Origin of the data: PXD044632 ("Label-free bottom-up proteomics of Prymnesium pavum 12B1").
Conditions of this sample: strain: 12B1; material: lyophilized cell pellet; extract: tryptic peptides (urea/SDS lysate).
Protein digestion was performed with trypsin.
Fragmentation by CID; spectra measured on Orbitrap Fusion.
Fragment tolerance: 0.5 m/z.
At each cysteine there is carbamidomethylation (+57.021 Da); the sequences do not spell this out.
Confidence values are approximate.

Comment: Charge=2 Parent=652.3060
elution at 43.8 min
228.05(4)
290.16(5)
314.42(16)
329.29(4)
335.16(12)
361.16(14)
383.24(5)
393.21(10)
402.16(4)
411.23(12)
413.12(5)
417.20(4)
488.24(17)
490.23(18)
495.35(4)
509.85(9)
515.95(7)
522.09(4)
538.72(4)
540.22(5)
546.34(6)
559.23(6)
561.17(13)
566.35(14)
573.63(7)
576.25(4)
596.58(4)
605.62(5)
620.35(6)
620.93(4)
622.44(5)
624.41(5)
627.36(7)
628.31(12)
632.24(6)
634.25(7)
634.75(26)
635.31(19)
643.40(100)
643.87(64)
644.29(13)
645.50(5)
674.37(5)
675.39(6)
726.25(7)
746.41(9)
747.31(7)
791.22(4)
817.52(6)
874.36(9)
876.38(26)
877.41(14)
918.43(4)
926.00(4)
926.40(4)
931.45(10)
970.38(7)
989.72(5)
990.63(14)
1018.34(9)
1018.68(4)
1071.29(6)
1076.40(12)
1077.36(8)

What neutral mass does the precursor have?
The expression (m/z − 1.00728) × 2 evaluates to 1302.597 Da.

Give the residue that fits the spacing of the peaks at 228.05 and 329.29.
Subtraction gives 101.24, which matches the residue mass of threonine (T) (101.05).

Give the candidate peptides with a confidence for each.
QVTVEDAAEADR
ID confidence: very high

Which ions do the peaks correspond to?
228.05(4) b2
290.16(5) y2
314.42(16) ?
329.29(4) b3
335.16(12) ?
361.16(14) y3
383.24(5) ?
393.21(10) ?
402.16(4) ?
411.23(12) b4-NH3
413.12(5) ?
417.20(4) ?
488.24(17) y9^2+
490.23(18) y4
495.35(4) ?
509.85(9) ?
515.95(7) ?
522.09(4) ?
538.72(4) y10^2+
540.22(5) b5-NH3
546.34(6) ?
559.23(6) ?
561.17(13) y5
566.35(14) ?
573.63(7) ?
576.25(4) ?
596.58(4) ?
605.62(5) ?
620.35(6) ?
620.93(4) ?
622.44(5) ?
624.41(5) ?
627.36(7) ?
628.31(12) ?
632.24(6) y6
634.25(7) ?
634.75(26) ?
635.31(19) ?
643.40(100) p-H2O^2+
643.87(64) ?
644.29(13) ?
645.50(5) ?
674.37(5) ?
675.39(6) ?
726.25(7) b7-NH3
746.41(9) ?
747.31(7) ?
791.22(4) ?
817.52(6) ?
874.36(9) ?
876.38(26) y8
877.41(14) y8 isotope
918.43(4) ?
926.00(4) ?
926.40(4) b9-NH3
931.45(10) ?
970.38(7) ?
989.72(5) ?
990.63(14) ?
1018.34(9) ?
1018.68(4) ?
1071.29(6) ?
1076.40(12) y10
1077.36(8) y10 isotope

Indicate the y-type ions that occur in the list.
y2, y3, y4, y5, y6, y8, y9 and y10.

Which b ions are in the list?
b2 and b3.

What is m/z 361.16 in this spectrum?
Identity of m/z 361.16: y3 - the last 3 residues (ADR), charge 1+.

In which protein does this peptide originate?
DNA topoisomerase 2 (AB1Y20_022110, A0AB34JG65), residues 636 to 647.